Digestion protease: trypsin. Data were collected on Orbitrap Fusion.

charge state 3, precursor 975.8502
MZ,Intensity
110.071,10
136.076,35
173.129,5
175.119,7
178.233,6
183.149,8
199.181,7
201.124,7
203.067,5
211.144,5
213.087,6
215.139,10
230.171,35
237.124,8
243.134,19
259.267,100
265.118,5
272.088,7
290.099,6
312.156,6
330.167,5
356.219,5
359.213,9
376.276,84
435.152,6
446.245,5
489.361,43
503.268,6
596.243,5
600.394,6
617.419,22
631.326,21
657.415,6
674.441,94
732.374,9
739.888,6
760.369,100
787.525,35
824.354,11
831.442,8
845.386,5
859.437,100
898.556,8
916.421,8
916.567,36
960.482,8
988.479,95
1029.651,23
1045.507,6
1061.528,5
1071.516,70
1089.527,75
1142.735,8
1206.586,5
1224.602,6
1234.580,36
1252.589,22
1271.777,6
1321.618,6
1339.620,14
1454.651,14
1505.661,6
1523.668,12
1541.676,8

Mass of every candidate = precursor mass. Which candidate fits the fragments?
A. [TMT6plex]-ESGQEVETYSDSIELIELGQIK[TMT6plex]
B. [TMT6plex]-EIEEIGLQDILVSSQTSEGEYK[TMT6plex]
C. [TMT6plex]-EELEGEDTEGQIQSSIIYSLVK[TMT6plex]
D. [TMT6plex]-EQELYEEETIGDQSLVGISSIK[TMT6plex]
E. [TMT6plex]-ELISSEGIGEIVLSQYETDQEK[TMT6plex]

A, which is [TMT6plex]-ESGQEVETYSDSIELIELGQIK[TMT6plex]. Series b and y, matched ions: 21 for A, 2 for B, 2 for C, 3 for D and 2 for E.

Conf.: 0.99
Peak annotations: b6 (859.437) | b5 (760.369) | b7 (988.479) | y4 (674.441) | y1 (376.276) | b8 (1089.527) | b8-H2O (1071.516) | y2 (489.361) | b9-H2O (1234.580) | y6 (916.567) | intact tag (230.171) | immonium Y (136.076) | y5 (787.525) | y7 (1029.651) | b9 (1252.589) | y3 (617.419) | b4 (631.326) | internal IE (243.134) | b10 (1339.620) | b11 (1454.651) | b12-H2O (1523.668) | internal IE-CO (215.139) | b1 (359.213) | a5 (732.374) | y8 (1142.735) | b12 (1541.676) | y6-H2O (898.556) | a7 (960.482) | internal TY-CO (237.124) | a6 (831.442) | internal SDS-H2O (272.088) | internal SI (201.124) | internal SDS (290.099) | a9 (1224.602) | y4-NH3 (657.415) | b3 (503.268) | y9 (1271.777) | internal VET-H2O (312.156) | b10-H2O (1321.618) | y3-NH3 (600.394) | internal SI-CO (173.129) | internal VET (330.167) | internal IEL (356.219) | internal SD (203.067) | a8 (1061.528) | internal TY (265.118) | b2 (446.245)